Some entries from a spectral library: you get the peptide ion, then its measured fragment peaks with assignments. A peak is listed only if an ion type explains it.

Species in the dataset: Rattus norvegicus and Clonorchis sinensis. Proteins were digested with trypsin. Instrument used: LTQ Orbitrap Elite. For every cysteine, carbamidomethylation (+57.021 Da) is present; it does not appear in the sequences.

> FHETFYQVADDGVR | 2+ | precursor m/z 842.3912
-----
101.070 = 44 [immonium Q]
110.071 = 690 [immonium H]
112.086 = 38 [immonium R-NH3]
120.080 = 179 [immonium F]
129.101 = 143 [int. GV-CO]
136.075 = 158 [immonium Y]
157.097 = 72 [int. GV]
158.091 = 87 [y1-NH3]
175.118 = 373 [y1]
228.133 = 43 [int. QV]
239.113 = 145 [int. HE-CO]
249.096 = 65 [int. HE-H2O]
249.122 = 47 [int. TF]
257.138 = 356 [a2]
267.106 = 223 [int. HE]
285.133 = 999 [b2]
292.126 = 104 [int. YQ]
314.181 = 44 [y3-NH3]
331.207 = 714 [y3]
350.143 = 50 [int. HET-H2O]
368.154 = 43 [int. HET]
396.162 = 51 [b3-H2O]
412.185 = 39 [int. TFY]
414.174 = 309 [b3]
429.208 = 45 [y4-NH3]
446.234 = 260 [y4]
497.213 = 81 [b4-H2O]
515.223 = 44 [b4]
632.294 = 59 [y6]
731.369 = 48 [y7]
859.421 = 43 [y8]
1169.542 = 70 [y10]
1270.597 = 95 [y11]
1399.642 = 102 [y12]
-----
Confidence in the match: 99%

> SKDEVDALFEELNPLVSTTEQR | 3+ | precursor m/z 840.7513
-----
102.054 = 233 [immonium E]
120.080 = 513 [immonium F]
121.085 = 80 [immonium F iso1]
175.118 = 391 [y1]
183.148 = 547 [int. PL-CO]
211.143 = 485 [int. PL]
212.104 = 89 [int. NP]
216.136 = 105 [b2]
228.135 = 165 [int. LN]
231.097 = 70 [int. TE]
245.077 = 115 [int. DE]
249.124 = 157 [int. FE-CO]
261.160 = 88 [int. LF]
277.116 = 308 [int. FE]
286.150 = 180 [y2-NH3]
303.176 = 482 [y2]
310.214 = 117 [int. PLV]
331.164 = 130 [b3]
415.187 = 79 [y3-NH3]
432.217 = 59 [y3]
460.203 = 68 [b4]
533.265 = 111 [y4]
559.273 = 138 [b5]
634.317 = 227 [y5]
656.296 = 82 [b6-H2O]
674.298 = 92 [b6]
721.343 = 999 [y6]
745.340 = 195 [b7]
802.406 = 106 [y7-H2O]
820.409 = 905 [y7]
830.417 = 111 [a8]
858.409 = 262 [b8]
933.490 = 313 [y8]
1005.485 = 130 [b9]
1030.547 = 978 [y9]
1134.527 = 96 [b10]
1144.586 = 174 [y10]
1263.568 = 106 [b11]
-----
Confidence in the match: 99%